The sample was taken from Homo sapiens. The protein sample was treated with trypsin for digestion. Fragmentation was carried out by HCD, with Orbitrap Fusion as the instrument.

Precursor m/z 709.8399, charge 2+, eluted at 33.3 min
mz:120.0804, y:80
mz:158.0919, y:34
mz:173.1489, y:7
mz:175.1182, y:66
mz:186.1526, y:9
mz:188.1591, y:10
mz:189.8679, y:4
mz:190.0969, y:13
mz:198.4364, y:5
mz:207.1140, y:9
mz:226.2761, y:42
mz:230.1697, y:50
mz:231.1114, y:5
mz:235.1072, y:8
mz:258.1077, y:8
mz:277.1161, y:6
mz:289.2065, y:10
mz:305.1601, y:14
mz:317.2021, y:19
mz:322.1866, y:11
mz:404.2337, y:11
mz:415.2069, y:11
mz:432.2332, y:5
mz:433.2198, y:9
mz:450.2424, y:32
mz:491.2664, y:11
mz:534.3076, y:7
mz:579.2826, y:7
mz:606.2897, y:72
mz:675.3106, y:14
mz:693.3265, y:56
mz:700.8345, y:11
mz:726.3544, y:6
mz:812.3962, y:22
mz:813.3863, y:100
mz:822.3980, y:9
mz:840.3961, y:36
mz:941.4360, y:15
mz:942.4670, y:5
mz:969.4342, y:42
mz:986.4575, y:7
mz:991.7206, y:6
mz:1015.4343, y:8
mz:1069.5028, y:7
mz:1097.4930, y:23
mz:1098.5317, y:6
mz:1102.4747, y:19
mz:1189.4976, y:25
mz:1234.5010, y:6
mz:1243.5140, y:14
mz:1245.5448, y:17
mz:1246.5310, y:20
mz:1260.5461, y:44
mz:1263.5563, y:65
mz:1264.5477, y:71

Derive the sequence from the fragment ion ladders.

The precursor is at m/z 709.8399, its charge is 2+, and its neutral mass is 1417.665 Da.

The y ladder begins at 19.018 (water plus a proton) and is read from the C-terminus:
y1 175.1182: +156.1004 = R
y2 322.1866: +147.0684 = F
y3 450.2424: +128.0558 = Q
y4 579.2826: +129.0402 = E
y5 726.3544: +147.0718 = F
y6 813.3863: +87.0319 = S
y8 1015.4343: +202.0480 = a gap that could be D + S
y9 1102.4747: +87.0404 = S
Interval from the last y ion to the full peptide (MH+): 316.20 = S with the terminal +229.16

Take a proton (1.007) as the start and read the b series from the N-terminus:
b1 317.2021: +316.1948 = S with the terminal +229.16
b2 404.2337: +87.0316 = S
b3 491.2664: +87.0327 = S
b4 606.2897: +115.0233 = D
b5 693.3265: +87.0368 = S
b6 840.3961: +147.0696 = F
b7 969.4342: +129.0381 = E
b8 1097.4930: +128.0588 = Q
Between the last b ion and the whole peptide (MH+ - H2O): 303.17 = a gap that could be F + R

Peptide: (+229.16)-SSSDSFEQFR | calculated mass: 1417.668 Da.

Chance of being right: 0.99
Assigned peaks: F immonium (120.0804) | y1-NH3+ (158.0919) | y1+ (175.1182) | internal SF-CO (207.1140) | intact tag (230.1697) | internal SF (235.1072) | internal EQ (258.1077) | internal FE (277.1161) | a1+ (289.2065) | y2-NH3+ (305.1601) | b1+ (317.2021) | y2+ (322.1866) | b2+ (404.2337) | y3-H2O+ (432.2332) | y3-NH3+ (433.2198) | y3+ (450.2424) | b3+ (491.2664) | y4+ (579.2826) | b4+ (606.2897) | b5-H2O+ (675.3106) | b5+ (693.3265) | precursor-H2O++ (700.8345) | y5+ (726.3544) | a6+ (812.3962) | y6+ (813.3863) | b6+ (840.3961) | a7+ (941.4360) | b7+ (969.4342) | y8+ (1015.4343) | a8+ (1069.5028) | b8+ (1097.4930) | y9+ (1102.4747)